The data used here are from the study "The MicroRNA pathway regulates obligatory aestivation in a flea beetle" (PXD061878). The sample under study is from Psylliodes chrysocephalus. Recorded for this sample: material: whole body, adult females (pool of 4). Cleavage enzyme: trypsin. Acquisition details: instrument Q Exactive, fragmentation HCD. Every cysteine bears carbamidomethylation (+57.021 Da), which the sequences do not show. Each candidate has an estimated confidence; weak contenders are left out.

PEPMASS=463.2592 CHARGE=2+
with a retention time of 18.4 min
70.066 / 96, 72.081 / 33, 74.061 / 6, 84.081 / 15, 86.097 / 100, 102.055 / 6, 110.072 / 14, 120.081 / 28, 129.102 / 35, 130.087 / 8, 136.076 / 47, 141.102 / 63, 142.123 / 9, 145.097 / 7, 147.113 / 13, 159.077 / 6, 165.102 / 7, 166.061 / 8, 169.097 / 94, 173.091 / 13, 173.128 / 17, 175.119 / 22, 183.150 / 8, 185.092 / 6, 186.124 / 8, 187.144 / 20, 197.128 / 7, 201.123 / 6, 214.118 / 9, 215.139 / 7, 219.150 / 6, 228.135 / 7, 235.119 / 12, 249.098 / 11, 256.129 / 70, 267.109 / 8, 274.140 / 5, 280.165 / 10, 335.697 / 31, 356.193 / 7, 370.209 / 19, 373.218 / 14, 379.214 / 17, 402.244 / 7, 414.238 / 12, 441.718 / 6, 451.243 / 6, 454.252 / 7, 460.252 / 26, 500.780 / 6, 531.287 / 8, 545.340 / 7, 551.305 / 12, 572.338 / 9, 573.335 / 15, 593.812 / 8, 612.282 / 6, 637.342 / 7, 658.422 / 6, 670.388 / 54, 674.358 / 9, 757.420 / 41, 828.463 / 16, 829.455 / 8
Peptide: PASPLSPTR
Reliability: 0.99
Modifications: none
Precursor mass error: +1.0 ppm
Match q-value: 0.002
Source protein: Lamin (PSYICH_LOCUS3194, A0A9P0CK42)
Protein's organism: Psylliodes chrysocephalus
Observed mass: 924.504 Da
Assignments: 70.066 is imm P, 74.061 is imm T, 86.097 is imm L/I, 141.102 is a2, 159.077 is internal-AS, 169.097 is b2, 173.128 is internal-LS-CO, 175.119 is y1, 185.092 is internal-SP, 201.123 is internal-LS, 228.135 is a3, 256.129 is b3, 335.697 is y6++, 356.193 is y3-NH3, 370.209 is y7-H2O++, 373.218 is y3, 379.214 is y7++, 454.252 is p-H2O++, 460.252 is y4, 573.335 is y5, 670.388 is y6, 757.420 is y7, 828.463 is y8